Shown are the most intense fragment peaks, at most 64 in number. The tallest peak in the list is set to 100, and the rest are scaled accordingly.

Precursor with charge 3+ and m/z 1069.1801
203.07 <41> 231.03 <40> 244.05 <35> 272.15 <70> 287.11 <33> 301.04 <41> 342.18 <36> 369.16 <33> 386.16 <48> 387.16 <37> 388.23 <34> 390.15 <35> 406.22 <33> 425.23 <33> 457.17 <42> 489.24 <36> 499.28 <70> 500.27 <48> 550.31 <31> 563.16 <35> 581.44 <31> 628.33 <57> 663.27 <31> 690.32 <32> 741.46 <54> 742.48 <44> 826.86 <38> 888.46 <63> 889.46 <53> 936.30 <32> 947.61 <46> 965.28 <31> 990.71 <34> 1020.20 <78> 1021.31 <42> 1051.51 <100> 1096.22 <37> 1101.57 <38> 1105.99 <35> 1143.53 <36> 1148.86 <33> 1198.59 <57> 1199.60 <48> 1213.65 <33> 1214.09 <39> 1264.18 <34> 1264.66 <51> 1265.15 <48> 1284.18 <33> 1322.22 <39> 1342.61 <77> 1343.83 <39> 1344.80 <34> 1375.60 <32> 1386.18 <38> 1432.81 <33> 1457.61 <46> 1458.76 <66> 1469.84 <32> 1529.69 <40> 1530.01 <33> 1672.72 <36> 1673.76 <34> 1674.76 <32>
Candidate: MVGYVSAGTVEYLYSQDGSFYFLELNPR (confidence 99%)
Mods: none
Chemical formula: C148H213N33O45S
Calculated mass: 3204.5114 Da
Bonds covered: 13 of 27
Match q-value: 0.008
Protein: Acetyl-CoA carboxylase 1 (ACACA, Q13085)
Position in protein: 414-441
Species: Homo sapiens
Observed mass: 3204.518 Da
Residues whose order the peaks leave open: M1-V2, G3-V5, S6-Y14, S15-Q16, G18-S19, P27-R28
Fragment matches:
- 272.15: y2
- 386.16: y3
- 499.28: y4
- 628.33: y5
- 741.46: y6
- 888.46: y7
- 1051.51: y8
- 1198.59: y9
- 1342.61: y11
- 1457.61: y12
- 1672.72: y14
- 231.03: b2
- 550.31: b5
- 690.32: b7-H2O
- 1458.76: b26-H2O²⁺
- 203.07: a2
- 1199.60: y9 iso1
- 1673.76: y14 iso1

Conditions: The analysed material came from Homo sapiens. Experimental condition: strain: HEK293A; material: cells; genotype: co-transfected NTD-RRP1B and CTD-PP1g split TurboID; treatment: biotin labeling; time: 4 h biotin labeling; extract: streptavidin affinity purification, on-bead digestion. The proteins were cleaved with trypsin. The peptide ions were fragmented by HCD; the mass spectrometer was LTQ Orbitrap. Fragment m/z values are accurate only to about 0.5.